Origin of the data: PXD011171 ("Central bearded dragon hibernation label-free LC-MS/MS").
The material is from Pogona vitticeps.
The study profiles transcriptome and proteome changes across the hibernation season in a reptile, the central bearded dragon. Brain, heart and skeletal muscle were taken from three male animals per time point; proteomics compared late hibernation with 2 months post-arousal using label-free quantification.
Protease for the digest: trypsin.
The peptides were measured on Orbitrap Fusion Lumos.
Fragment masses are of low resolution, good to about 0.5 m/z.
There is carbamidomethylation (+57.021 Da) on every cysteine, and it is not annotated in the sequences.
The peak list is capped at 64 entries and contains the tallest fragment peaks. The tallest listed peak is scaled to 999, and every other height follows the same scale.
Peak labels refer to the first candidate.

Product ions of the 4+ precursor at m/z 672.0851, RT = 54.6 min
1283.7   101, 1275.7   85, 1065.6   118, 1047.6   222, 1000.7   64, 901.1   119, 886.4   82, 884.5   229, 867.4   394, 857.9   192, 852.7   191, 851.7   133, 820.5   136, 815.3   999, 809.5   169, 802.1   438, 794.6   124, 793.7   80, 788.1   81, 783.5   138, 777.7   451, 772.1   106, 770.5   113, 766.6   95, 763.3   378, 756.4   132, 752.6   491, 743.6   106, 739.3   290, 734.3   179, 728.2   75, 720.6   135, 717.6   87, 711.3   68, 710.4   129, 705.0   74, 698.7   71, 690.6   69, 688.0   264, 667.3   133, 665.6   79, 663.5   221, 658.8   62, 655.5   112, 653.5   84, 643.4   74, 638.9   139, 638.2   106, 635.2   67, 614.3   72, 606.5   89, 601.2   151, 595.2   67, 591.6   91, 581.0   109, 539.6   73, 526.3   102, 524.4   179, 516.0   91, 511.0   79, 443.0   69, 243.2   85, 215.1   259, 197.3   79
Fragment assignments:
526.3 → y4
783.5 → y6
884.5 → y7
443.0 → y7^2
1047.6 → y8
524.4 → y8^2
581.0 → y9^2
1275.7 → y10
688.0 → y11^2
752.6 → y12^2
802.1 → y13^2
852.7 → y14^2
901.1 → y15^2
601.2 → y15^3
710.4 → y18^3
739.3 → y19^3
777.7 → y20^3
815.3 → y21^3
243.2 → b2
763.3 → b14^2
1065.6 → b10-18
215.1 → a2
743.6 → y12-18^2 or a7
867.4 → b8-18 or y7-17
Best candidate: EILDSRGNPTVEVDLYTEKGM[Oxidation]FR
Conf.: confident
Other possibilities: none close
Mods: oxidation on M21 | Elemental formula: C116H185N31O40S | Cleavages seen: 15 of 22 | Source protein: Alpha-enolase (ENO2, A0A6J0UNW7) | Location: 10-32 | Neutral mass: 2684.311 Da | Residues whose order the peaks leave open: E1-I2, R6-N8, E18-K19, G20-R23